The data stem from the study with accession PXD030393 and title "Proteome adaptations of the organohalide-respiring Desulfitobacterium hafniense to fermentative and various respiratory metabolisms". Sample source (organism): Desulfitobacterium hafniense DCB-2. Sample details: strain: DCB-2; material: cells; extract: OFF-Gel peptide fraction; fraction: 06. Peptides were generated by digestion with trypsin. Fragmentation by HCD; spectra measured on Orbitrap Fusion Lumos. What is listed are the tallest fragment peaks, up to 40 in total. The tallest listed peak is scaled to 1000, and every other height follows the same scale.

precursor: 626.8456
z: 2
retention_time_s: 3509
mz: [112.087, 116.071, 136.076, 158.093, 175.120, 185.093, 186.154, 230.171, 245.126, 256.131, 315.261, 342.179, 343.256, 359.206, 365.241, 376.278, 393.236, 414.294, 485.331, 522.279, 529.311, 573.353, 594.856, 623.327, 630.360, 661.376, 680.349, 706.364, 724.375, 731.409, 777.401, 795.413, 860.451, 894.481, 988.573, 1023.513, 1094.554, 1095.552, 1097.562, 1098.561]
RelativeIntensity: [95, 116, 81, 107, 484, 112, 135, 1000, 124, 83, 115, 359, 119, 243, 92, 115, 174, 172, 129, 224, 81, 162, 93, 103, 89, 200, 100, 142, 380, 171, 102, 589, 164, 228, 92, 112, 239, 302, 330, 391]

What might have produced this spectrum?
  [TMT6plex]-YETTAVPSR [0.99]

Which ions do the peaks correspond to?
imm. R-NH3 112.09; imm. Y 136.08; y1-NH3 158.09; y1 175.12; PS internal 185.09; whole tag 230.17; y2-NH3 245.13; y3-NH3 342.18; y3 359.21; a1 365.24; b1 393.24; b2 522.28; y5 529.31; b3 623.33; y6 630.36; b4-H2O 706.36; b4 724.38; y7 731.41; b5-H2O 777.40; b5 795.41; y8 860.45; b6 894.48